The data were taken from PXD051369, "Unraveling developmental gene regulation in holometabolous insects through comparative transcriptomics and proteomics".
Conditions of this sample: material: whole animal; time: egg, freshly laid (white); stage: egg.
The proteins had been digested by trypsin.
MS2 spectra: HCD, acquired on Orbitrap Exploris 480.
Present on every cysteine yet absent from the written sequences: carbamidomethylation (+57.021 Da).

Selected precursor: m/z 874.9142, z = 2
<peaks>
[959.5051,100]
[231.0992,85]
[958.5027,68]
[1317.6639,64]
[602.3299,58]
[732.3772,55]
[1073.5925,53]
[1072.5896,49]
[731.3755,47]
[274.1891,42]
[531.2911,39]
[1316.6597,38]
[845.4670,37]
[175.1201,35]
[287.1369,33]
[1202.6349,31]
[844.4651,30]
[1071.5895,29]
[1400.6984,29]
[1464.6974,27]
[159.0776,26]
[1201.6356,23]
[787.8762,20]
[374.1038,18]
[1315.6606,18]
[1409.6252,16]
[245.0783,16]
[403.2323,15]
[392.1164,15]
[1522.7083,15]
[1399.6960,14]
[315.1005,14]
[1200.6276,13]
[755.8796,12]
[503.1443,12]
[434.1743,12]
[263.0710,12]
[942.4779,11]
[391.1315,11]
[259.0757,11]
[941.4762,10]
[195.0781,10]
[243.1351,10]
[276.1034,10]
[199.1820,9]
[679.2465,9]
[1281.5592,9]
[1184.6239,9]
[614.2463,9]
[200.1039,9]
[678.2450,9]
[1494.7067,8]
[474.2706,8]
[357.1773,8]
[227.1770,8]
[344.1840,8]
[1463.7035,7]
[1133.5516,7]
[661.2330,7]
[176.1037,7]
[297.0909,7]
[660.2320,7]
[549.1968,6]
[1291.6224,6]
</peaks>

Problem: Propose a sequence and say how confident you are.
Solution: SAQM(+15.99)DEINLEAGAEVR (near certain, 99%)

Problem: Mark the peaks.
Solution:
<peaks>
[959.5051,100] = unknown
[231.0992,85] = unknown
[958.5027,68] = y9
[1317.6639,64] = unknown
[602.3299,58] = y6
[732.3772,55] = unknown
[1073.5925,53] = unknown
[1072.5896,49] = unknown
[731.3755,47] = y7
[274.1891,42] = y2
[531.2911,39] = y5
[1316.6597,38] = unknown
[845.4670,37] = unknown
[175.1201,35] = y1
[287.1369,33] = b3
[1202.6349,31] = unknown
[844.4651,30] = y8
[1071.5895,29] = y10
[1400.6984,29] = unknown
[1464.6974,27] = unknown
[159.0776,26] = b2
[1201.6356,23] = unknown
[787.8762,20] = unknown
[374.1038,18] = int. M(+15.99)DE-H2O
[1315.6606,18] = y12
[1409.6252,16] = unknown
[245.0783,16] = unknown
[403.2323,15] = y3
[392.1164,15] = int. M(+15.99)DE
[1522.7083,15] = unknown
[1399.6960,14] = unknown
[315.1005,14] = unknown
[1200.6276,13] = y11
[755.8796,12] = unknown
[503.1443,12] = unknown
[434.1743,12] = b4
[263.0710,12] = unknown
[942.4779,11] = y9-NH3 isotope
[391.1315,11] = int. QM(+15.99)D
[259.0757,11] = unknown
[941.4762,10] = y9-NH3
[195.0781,10] = unknown
[243.1351,10] = unknown
[276.1034,10] = unknown
[199.1820,9] = unknown
[679.2465,9] = unknown
[1281.5592,9] = unknown
[1184.6239,9] = unknown
[614.2463,9] = b6-CH4SO
[200.1039,9] = int. AGA
[678.2450,9] = b6
[1494.7067,8] = unknown
[474.2706,8] = y4
[357.1773,8] = int. EIN
[227.1770,8] = unknown
[344.1840,8] = unknown
[1463.7035,7] = unknown
[1133.5516,7] = unknown
[661.2330,7] = unknown
[176.1037,7] = unknown
[297.0909,7] = unknown
[660.2320,7] = b6-H2O
[549.1968,6] = b5
[1291.6224,6] = unknown
</peaks>

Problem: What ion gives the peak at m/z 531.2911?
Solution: The identity of the m/z 531.2911 peak is y5: the last 5 residues (GAEVR), charge 1+.

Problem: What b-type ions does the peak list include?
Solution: b2, b3, b4, b5 and b6.

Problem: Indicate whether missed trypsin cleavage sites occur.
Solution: The peptide contains none.